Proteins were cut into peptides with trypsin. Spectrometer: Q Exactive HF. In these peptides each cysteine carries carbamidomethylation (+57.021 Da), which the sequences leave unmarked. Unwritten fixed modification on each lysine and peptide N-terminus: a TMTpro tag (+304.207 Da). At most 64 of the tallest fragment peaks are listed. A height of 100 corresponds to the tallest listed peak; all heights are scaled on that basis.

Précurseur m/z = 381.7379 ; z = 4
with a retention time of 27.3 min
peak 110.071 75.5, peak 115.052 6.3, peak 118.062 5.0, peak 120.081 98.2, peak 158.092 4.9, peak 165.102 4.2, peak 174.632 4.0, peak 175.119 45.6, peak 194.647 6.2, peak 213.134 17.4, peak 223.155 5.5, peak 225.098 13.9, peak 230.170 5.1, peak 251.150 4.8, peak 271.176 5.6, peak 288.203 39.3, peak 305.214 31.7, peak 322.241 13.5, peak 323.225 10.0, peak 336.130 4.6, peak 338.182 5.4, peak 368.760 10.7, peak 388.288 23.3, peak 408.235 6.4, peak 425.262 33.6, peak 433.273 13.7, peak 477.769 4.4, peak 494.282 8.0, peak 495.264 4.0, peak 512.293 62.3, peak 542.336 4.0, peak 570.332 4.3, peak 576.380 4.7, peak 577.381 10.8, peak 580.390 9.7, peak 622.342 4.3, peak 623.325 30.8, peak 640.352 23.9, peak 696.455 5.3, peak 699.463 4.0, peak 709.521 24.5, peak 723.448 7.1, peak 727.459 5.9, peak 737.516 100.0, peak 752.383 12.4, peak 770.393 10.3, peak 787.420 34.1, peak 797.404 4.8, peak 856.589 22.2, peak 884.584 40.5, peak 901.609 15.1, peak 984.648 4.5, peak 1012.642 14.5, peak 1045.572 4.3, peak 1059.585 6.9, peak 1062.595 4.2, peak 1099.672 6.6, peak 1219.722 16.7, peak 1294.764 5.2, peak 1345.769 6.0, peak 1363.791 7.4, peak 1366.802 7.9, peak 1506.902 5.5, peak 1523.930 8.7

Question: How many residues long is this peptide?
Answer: The peptide is 7 residues long.

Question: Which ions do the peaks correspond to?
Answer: 110.071 -> immonium H; 120.081 -> immonium F; 158.092 -> y_1-NH3; 175.119 -> y_1; 213.134 -> y_3++; 223.155 -> internal HI-CO; 225.098 -> internal SH; 251.150 -> internal HI; 271.176 -> y_2-NH3; 288.203 -> y_2; 305.214 -> intact tag; 338.182 -> internal SHI; 408.235 -> y_3-NH3; 425.262 -> y_3; 494.282 -> y_4-H2O; 495.264 -> y_4-NH3; 512.293 -> y_4; 622.342 -> y_5-H2O; 623.325 -> y_5-NH3; 640.352 -> y_5; 709.521 -> a_1; 737.516 -> b_1; 770.393 -> y_6-NH3; 787.420 -> y_6; 856.589 -> a_2; 884.584 -> b_2; 984.648 -> a_3; 1012.642 -> b_3; 1099.672 -> b_4; 1523.930 -> precursor

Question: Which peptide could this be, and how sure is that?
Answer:
1. KFQSHIR - near certain, 99%

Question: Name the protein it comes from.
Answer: IQ motif and Sec7 domain ArfGEF 2 (Iqsec2, A0A8I6GKX8), residues 839 to 845 (shared; other genes: 1).

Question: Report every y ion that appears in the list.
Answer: y1, y2, y3, y4, y5 and y6.

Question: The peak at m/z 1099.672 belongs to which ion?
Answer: m/z 1099.672 is identified as b_4, representing the first 4 residues (KFQS), charge 1+.

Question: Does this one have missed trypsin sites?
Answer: Cleavage did not occur after K1; the total is 1.